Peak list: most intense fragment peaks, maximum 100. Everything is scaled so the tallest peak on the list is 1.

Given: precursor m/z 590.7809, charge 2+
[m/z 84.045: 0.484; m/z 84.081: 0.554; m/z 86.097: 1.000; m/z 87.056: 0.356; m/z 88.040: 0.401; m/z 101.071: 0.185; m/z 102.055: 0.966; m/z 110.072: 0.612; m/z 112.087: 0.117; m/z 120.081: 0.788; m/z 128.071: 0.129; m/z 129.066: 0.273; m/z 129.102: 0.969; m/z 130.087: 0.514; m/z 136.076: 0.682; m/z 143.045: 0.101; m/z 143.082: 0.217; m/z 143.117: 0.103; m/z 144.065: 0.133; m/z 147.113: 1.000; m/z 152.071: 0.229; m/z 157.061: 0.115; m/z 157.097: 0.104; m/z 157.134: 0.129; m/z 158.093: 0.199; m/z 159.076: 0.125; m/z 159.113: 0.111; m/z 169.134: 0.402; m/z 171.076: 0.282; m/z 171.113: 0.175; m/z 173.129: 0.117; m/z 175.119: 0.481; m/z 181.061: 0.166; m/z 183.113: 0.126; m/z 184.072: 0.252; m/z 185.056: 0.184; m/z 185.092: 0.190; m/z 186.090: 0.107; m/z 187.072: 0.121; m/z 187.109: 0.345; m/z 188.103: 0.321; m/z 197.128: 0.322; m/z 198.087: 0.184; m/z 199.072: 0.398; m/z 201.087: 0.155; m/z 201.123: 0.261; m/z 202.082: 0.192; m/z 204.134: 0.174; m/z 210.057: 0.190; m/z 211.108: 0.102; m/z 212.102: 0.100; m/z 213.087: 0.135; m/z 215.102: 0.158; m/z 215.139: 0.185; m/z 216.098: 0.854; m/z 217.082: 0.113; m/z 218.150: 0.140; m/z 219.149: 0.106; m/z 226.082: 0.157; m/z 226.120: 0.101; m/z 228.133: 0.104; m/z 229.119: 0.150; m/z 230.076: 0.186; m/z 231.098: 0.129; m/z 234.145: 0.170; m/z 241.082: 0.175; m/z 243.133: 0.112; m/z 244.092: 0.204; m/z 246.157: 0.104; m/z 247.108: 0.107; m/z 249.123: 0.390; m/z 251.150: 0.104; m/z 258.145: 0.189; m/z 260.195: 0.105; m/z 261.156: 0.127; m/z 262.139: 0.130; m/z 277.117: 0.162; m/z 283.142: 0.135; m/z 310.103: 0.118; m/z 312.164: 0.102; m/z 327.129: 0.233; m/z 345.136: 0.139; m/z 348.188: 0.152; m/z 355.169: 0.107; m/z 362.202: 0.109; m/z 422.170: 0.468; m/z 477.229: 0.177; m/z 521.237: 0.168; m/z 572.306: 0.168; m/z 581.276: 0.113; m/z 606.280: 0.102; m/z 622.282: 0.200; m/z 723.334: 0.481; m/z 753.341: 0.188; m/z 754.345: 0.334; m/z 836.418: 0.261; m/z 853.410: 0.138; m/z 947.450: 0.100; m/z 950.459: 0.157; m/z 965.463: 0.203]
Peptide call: NTELTTVC(+57.02)DK 0.99
Modifications: carbamidomethylation on C8
Theoretical neutral mass: 1179.5442 Da
Precursor mass error: +2.6 ppm
Bonds covered: 8 of 9
Termini: one end was not made by the enzyme
Fragment assignments: 147.113 [y1 +K]; 262.139 [y2 +D]; 422.170 [y3 +C(+57.02)]; 521.237 [y4 +V]; 622.282 [y5 +T]; 723.334 [y6 +T]; 836.418 [y7 +L]; 965.463 [y8 +E]; 216.098 [b2 +NT]; 345.136 [b3 +E]; 129.102 [y1-H2O]; 130.087 [y1-NH3]; 947.450 [y8-H2O]; 198.087 [b2-H2O]; 199.072 [b2-NH3]; 327.129 [b3-H2O]; 87.056 [a1]; 188.103 [a2]; 84.045 [imm E-H2O]; 84.081 [imm K-NH3]; 86.097 [imm L/I]; 88.040 [imm D]; 102.055 [imm E]

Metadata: The study covers Caenorhabditis elegans and Homo sapiens. The proteins were cleaved with trypsin. The measurements used Q Exactive HF as the mass spectrometer and HCD for fragmentation.